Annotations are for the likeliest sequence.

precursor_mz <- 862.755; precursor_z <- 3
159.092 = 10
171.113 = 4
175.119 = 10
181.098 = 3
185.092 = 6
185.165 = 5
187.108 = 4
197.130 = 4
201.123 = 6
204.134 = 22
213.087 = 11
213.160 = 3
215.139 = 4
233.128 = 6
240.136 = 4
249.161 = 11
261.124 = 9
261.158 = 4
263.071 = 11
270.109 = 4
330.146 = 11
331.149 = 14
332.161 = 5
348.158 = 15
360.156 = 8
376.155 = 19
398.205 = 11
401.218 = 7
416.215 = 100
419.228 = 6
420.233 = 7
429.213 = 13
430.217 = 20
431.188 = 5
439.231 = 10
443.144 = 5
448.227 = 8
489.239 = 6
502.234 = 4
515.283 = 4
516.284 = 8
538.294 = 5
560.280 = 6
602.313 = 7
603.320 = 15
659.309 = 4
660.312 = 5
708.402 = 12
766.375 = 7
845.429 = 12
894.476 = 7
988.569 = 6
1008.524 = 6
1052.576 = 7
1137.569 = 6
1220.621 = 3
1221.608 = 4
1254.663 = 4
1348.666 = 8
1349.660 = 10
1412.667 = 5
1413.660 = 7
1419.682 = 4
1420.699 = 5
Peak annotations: y1 (175.119); y3 (439.231); y4 (538.294); y6 (708.402); y7 (894.476); y8 (1008.524); y9 (1137.569); y12 (1412.667); b2 (263.071); b3 (376.155); b4 (489.239); b5 (560.280); y12-CH4SO (1348.666); a3 (348.158); PDF internal (360.156); PDFAA internal (502.234); immonium W (159.092); y12-CH4SO isotope (1349.660); y12 isotope (1413.660)
Top hit: M[+15.9949]DLIAIPDFAAGAM[+15.9949]ENWGLVTYR (high)
PTMs: oxidation on M1 and oxidation on M14
Calculated monoisotopic mass: 2585.2294 Da
Share of listed intensity explained: 29%
Bonds covered: 12 of 22
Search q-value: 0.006
Neutral mass: 2585.243 Da
Residues the ladder does not order: M1-D2, I6-A11, G12-M14, G18-L19, T21-Y22

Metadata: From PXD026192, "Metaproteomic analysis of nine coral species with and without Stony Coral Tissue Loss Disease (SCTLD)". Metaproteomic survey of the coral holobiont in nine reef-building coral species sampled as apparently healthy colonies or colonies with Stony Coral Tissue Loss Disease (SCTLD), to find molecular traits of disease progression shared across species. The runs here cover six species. The sample: organism: Pseudodiploria strigosa; material: coral nubbin (tissue with skeleton). The digesting enzyme was trypsin. MS used: Orbitrap Fusion Lumos.